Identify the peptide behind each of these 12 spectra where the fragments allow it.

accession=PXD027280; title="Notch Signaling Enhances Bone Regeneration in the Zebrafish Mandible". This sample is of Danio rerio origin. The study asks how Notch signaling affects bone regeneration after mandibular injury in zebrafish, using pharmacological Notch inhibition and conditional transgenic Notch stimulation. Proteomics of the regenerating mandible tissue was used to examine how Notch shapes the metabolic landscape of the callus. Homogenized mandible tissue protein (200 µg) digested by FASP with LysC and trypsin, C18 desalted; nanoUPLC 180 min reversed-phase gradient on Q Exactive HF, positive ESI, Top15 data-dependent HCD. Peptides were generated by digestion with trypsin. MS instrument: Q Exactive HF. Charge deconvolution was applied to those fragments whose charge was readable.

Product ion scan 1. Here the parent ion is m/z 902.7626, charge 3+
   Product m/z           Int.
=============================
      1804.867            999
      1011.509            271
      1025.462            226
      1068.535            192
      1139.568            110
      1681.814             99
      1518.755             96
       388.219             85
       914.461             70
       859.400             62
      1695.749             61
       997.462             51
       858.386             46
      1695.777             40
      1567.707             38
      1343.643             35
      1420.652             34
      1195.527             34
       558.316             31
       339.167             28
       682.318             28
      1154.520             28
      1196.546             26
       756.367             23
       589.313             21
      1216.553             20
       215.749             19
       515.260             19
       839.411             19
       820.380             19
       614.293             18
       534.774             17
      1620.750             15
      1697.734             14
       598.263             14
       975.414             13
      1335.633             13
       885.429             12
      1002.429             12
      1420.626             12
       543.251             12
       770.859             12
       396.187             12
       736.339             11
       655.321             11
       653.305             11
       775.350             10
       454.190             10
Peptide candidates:
1. GPP[+15.9949]GERGETGAP[+15.9949]GPAGFAGPP[+15.9949]GADGLP[+15.9949]GAK: outside chance
Marked peaks: y4 (388.22) | y6 (558.32) | y10 (914.46) | y11 (1011.51) | y12 (1068.54) | y12^2 (534.77) | y13 (1139.57) | y15 (1343.64) | y17^2 (756.37) | y19 (1681.81) | b5 (454.19) | b11 (1025.46) | b13 (1195.53) | b13^2 (598.26) | b15^2 (682.32) | b16 (1420.65) | b17 (1567.71) | b19 (1695.78) | b27^2 (1216.55) | b17-18^2 (775.35) | b18-18 (1620.75) | a11 (997.46) | internal-AP[+15.9949]GP (339.17) | internal-P[+15.9949]GPAG (396.19) | internal-P[+15.9949]GPAGF (543.25)

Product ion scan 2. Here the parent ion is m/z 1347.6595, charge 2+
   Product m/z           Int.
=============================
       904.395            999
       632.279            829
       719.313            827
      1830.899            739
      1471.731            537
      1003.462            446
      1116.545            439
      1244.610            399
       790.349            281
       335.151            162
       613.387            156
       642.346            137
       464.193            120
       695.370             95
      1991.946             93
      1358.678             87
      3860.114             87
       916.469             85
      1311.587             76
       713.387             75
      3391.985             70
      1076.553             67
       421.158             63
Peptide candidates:
1. SSSESLLC[+57.0215]PYVNLQLVNASPAEC[+57.0215]R: probable
Mass error: +9.5 ppm; Share of listed intensity explained: 84%; Species: Danio rerio
Marked peaks: y2 (335.15) | y3 (464.19) | y5 (632.28) | y6 (719.31) | y7 (790.35) | y8 (904.40) | y9 (1003.46) | y10 (1116.55) | y11 (1244.61) | y13 (1471.73) | y16 (1830.90)

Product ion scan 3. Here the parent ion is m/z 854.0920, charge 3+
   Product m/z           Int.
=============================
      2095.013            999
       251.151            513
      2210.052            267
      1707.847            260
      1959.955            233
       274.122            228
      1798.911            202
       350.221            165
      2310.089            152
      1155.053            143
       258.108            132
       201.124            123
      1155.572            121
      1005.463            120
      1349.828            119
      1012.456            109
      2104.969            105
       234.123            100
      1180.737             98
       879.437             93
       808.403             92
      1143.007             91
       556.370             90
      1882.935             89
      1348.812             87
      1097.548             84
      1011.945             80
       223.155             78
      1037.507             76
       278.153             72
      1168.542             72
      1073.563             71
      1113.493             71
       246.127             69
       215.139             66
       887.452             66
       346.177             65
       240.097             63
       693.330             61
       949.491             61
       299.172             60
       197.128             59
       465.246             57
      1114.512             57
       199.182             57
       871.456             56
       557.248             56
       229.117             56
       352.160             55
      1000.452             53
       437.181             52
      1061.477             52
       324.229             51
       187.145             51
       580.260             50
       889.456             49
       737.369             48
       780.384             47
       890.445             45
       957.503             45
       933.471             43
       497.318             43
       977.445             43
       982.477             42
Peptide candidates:
1. LHVDPDNFRLLADC[+57.0215]ITVC[+57.0215]AAMK as its M+1 isotope: probable
Share of listed intensity explained: 41%; Species: Danio rerio
Marked peaks: y2 (278.15) | y5 (580.26) | y7 (780.38) | y16 (1882.94) | y18 (2095.01) | y19 (2210.05) | y20^2 (1155.05) | b2 (251.15) | b3 (350.22) | b4 (465.25) | b15^2 (890.45) | y16-17^2 (933.47) | a2 (223.16) | internal-AAM (274.12) | internal-HVD (352.16)

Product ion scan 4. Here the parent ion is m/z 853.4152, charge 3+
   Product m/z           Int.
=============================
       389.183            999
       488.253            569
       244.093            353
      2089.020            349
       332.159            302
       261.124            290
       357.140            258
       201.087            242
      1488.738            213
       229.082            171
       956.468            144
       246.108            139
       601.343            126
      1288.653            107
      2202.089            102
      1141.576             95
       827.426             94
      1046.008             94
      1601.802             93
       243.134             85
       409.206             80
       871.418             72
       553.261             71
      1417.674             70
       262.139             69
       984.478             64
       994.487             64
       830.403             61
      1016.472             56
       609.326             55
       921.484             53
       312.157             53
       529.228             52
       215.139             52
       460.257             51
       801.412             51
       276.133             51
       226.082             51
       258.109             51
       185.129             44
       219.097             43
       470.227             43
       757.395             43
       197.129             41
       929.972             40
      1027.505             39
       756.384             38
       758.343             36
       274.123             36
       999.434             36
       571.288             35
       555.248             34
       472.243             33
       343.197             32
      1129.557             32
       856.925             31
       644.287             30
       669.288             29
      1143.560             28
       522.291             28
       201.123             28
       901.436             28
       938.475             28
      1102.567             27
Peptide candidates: unidentified

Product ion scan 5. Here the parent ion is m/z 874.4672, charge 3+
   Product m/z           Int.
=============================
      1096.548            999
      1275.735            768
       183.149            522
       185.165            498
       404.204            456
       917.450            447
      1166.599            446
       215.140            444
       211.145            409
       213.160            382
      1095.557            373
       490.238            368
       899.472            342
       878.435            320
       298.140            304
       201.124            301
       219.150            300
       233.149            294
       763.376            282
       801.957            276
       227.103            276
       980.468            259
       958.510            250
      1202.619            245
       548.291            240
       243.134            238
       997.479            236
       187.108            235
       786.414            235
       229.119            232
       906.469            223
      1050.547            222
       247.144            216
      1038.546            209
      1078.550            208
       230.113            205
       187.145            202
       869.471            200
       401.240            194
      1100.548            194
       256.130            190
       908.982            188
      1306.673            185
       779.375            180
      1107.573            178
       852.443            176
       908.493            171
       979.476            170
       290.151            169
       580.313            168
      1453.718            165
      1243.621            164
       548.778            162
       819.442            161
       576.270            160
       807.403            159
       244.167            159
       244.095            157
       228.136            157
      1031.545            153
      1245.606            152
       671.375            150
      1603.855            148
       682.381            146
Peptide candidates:
1. LTKMQAELDNVNTLLSDAEGKSIK as its M+3 isotope: outside chance
Marked peaks: y16^2 (852.44) | y17^2 (908.98) | y22^2 (1202.62) | b2 (215.14) | b11 (1243.62) | b14^2 (786.41) | y9-17 (917.45) | a2 (187.15)

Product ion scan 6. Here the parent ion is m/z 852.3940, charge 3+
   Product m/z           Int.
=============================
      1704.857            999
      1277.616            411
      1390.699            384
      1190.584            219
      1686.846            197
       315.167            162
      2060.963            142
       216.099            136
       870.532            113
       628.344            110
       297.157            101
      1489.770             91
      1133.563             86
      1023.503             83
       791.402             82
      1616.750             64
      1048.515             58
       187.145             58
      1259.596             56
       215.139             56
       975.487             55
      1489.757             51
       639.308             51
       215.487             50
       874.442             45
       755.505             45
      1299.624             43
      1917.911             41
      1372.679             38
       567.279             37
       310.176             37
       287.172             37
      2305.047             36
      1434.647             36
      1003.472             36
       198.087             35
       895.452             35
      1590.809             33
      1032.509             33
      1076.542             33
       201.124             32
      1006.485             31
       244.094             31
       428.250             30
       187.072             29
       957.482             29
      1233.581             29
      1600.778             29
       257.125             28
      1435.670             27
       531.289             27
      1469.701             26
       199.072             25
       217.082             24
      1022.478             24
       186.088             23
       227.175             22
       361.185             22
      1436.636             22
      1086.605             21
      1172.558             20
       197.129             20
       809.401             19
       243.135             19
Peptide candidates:
1. EISETQSESC[+57.0215]ESTDTPDVSLLVK as its M+1 isotope: uncertain
Marked peaks: y8 (870.53) | y10 (1086.61) | b2 (243.14) | a2 (215.14)

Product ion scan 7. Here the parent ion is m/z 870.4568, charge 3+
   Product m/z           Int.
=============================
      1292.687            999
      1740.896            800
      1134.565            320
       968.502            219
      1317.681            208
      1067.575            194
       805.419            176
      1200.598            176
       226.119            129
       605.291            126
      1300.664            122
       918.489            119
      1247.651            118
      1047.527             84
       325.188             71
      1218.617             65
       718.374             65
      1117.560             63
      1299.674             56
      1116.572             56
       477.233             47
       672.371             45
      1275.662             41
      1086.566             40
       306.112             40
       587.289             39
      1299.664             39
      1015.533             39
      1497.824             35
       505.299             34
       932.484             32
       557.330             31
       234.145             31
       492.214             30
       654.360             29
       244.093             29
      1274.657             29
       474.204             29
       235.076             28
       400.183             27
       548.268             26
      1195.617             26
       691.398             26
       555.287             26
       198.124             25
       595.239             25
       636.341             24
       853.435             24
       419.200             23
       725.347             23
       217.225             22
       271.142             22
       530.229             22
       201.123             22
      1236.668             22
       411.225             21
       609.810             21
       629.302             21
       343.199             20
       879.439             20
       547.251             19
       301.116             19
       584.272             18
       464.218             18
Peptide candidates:
1. VGNEFVTK[+57.0215]GQTVPQVYNSVSALSK: favoured
Marked peaks: y2 (234.15) | y5 (505.30) | y7 (691.40) | y9 (968.50) | y10 (1067.58) | y12 (1292.69) | b3 (271.14) | b4 (400.18) | b5 (547.25) | b8 (932.48) | b10 (1117.56) | b11 (1218.62) | b11^2 (609.81) | b12 (1317.68) | y4-17^2 (201.12) | y12-17 (1275.66) | b5-17 (530.23) | b11-18 (1200.60) | b12-18 (1299.66) | b12-17 (1300.66) | internal-PQ-28 (198.12) | internal-PQ (226.12) | internal-NE (244.09) | internal-GNE (301.12) | internal-VPQ (325.19) | internal-VYNS (464.22) | internal-EFVT (477.23)

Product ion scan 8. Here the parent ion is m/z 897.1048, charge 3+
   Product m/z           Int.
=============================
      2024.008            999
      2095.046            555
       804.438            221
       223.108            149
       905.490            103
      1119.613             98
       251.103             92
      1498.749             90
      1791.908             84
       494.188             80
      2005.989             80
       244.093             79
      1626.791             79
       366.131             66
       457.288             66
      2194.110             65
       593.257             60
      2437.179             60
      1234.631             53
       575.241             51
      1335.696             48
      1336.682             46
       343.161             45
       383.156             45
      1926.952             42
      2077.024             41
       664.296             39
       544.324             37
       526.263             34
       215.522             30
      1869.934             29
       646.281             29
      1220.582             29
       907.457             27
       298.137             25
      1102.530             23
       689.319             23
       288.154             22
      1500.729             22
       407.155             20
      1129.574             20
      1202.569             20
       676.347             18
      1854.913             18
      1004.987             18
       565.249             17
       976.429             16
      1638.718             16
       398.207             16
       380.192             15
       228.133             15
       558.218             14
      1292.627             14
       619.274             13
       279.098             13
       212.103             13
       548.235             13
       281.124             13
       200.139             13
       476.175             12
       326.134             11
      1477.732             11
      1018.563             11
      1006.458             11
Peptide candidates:
1. SYDQVAPGGSVQYTDTITPYSPGRK as its M+2 isotope: secure
Share of listed intensity explained: 85%; Species: Danio rerio
Marked peaks: y4 (457.29) | y5 (544.32) | y7 (804.44) | y8 (905.49) | y9 (1018.56) | y10 (1119.61) | y11 (1234.63) | y12 (1335.70) | y13 (1498.75) | y14 (1626.79) | y17 (1869.93) | y18 (1926.95) | y19 (2024.01) | y20 (2095.05) | y21 (2194.11) | y23 (2437.18) | b2 (251.10) | b3 (366.13) | b4 (494.19) | b5 (593.26) | b6 (664.30) | y19-18 (2005.99) | y20-18 (2077.02) | b4-18 (476.18) | b5-18 (575.24) | b6-18 (646.28) | a2 (223.11) | internal-QV-28 (200.14) | internal-PGG (212.10) | internal-QV (228.13) | internal-DQ (244.09) | internal-YD (279.10) | internal-DQV (343.16) | internal-PGGSV (398.21) | internal-YDQ (407.16) | internal-PGGSVQ (526.26)

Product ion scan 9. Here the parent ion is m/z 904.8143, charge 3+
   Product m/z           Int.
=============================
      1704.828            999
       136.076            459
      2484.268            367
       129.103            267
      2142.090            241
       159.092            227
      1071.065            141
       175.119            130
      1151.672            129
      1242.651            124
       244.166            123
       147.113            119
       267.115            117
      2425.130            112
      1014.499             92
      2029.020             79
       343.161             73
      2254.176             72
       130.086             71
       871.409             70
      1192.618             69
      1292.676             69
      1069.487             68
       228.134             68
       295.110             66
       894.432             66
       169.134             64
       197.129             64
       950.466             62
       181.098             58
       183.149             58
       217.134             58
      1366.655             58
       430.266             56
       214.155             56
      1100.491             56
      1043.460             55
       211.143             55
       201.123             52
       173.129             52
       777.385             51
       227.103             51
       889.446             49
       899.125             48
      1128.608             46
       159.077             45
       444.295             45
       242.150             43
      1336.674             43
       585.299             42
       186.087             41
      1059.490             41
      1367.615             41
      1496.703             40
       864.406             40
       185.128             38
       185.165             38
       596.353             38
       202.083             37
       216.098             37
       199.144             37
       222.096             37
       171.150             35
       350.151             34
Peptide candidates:
1. KVTELLQLC[+57.0215]DQLRDDTLPELGVR as its M+1 isotope: outside chance
2. KVTELLQLC[+57.0215]DQ[+0.9840]LRDDTLPELGVR: outside chance
Marked peaks for the first candidate: y1 (175.12) | y4 (444.30) | y16^2 (950.47) | y17^2 (1014.50) | y18^2 (1071.07) | y19 (2254.18) | y21 (2484.27) | y21^2 (1242.65) | b2-17 (211.14)

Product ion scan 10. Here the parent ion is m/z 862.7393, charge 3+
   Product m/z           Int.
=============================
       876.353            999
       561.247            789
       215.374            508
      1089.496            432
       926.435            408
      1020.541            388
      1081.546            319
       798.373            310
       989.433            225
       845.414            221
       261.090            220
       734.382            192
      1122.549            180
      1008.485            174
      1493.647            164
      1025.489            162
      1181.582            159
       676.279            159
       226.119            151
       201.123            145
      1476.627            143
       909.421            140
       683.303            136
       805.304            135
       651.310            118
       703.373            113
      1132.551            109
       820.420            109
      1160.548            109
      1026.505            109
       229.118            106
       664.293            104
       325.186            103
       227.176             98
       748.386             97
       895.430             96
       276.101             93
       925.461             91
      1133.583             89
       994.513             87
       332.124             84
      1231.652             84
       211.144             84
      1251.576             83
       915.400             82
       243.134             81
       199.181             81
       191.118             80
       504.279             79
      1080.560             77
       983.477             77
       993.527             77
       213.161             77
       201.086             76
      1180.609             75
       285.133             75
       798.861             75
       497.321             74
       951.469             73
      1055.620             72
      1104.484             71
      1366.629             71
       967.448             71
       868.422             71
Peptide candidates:
1. MEAPPHIFSVSDNAYQFM[+15.9949]LTDR as its M+1 isotope: probable
Share of listed intensity explained: 22%
Marked peaks: y4 (504.28) | y5 (651.31) | y6 (798.37) | y7 (926.44) | y8 (1089.50) | y9 (1160.55) | y12 (1476.63) | b2 (261.09) | b3 (332.12) | y6-64 (734.38) | y7-17 (909.42)

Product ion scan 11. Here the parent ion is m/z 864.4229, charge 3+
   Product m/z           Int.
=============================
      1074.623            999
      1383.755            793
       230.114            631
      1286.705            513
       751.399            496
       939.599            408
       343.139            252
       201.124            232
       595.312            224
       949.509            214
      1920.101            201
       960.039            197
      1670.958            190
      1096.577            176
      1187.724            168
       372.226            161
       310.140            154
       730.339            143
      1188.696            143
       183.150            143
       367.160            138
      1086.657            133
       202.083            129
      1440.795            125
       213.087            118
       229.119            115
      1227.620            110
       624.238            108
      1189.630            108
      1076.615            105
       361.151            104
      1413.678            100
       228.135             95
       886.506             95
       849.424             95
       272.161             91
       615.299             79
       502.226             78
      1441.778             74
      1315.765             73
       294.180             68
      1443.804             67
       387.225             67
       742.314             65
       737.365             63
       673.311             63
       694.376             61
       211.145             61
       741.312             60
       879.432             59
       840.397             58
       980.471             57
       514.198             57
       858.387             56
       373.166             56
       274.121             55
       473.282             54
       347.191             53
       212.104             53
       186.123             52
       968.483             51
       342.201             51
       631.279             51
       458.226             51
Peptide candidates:
1. SSWWTEVQM[+15.9949]GPPDPILGVTEAFK: probable
Mass error: +2.1 ppm; Share of listed intensity explained: 43%
Marked peaks: y2 (294.18) | y5 (595.31) | y6 (694.38) | y7 (751.40) | y10 (1074.62) | y11 (1189.63) | y12 (1286.71) | y13 (1383.76) | y14 (1440.80) | b3 (361.15) | y16-18^2 (849.42) | b3-18 (343.14) | b7-18 (858.39) | internal-PPD (310.14) | internal-GPPD (367.16) | internal-TEVQ (458.23)

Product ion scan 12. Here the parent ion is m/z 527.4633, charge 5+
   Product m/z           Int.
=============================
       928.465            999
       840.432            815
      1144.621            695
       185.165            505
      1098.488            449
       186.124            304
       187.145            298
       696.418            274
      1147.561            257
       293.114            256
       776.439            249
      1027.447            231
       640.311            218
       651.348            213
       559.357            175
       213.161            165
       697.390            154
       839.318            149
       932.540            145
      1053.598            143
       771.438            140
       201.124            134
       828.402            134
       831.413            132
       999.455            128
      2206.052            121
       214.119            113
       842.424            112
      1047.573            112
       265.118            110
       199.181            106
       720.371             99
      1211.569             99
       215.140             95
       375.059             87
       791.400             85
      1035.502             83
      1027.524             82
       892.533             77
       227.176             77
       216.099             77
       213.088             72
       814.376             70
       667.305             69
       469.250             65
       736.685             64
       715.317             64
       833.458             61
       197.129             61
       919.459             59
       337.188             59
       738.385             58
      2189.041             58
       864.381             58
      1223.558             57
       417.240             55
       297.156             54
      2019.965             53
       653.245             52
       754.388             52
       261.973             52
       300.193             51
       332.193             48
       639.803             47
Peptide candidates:
1. NVTIWGN[+0.9840]HSSTQYPDVHHAIVTR: uncertain
2. NVTIWGNHSSTQ[+0.9840]YPDVHHAIVTR: outside chance
3. NVTIWGNHSSTQYPDVHHAIVTR as its M+1 isotope: outside chance
Species: Danio rerio
Marked peaks for the first candidate: y5 (559.36) | y6 (696.42) | y7^2 (417.24) | y8 (932.54) | y9 (1047.57) | y10 (1144.62) | y18 (2019.97) | y19 (2206.05) | y22^3 (840.43) | b2 (214.12) | y19-17 (2189.04) | b3-18 (297.16) | a2 (186.12)